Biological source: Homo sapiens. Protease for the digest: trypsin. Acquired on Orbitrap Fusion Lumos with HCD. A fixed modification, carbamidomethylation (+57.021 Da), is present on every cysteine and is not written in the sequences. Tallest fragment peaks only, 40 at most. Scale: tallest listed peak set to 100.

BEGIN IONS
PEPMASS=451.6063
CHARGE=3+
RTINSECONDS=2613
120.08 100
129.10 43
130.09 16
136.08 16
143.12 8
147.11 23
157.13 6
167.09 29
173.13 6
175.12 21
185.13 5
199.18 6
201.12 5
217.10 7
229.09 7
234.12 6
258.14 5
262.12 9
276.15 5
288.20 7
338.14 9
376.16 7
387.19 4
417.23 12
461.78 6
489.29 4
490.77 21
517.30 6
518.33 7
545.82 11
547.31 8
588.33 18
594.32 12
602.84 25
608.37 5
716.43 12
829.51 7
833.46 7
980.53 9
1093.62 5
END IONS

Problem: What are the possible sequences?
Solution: HSRPEIIFLLK
Confidence in the match: very high
Other contenders: none in contention

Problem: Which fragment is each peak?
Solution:
mz,ion
120.08,F immonium
129.10,y1-H2O
130.09,y1-NH3
147.11,y1
417.23,b7^2
490.77,b8^2
547.31,b9^2
608.37,y10^2
833.46,b7
980.53,b8
1093.62,b9
Probable second peptide in the scan: FNNFLKALQEK [z=3] - b2 262.12, y2 276.15, b3 376.16, y4 517.30, y5 588.33, y6 716.43, y7 829.51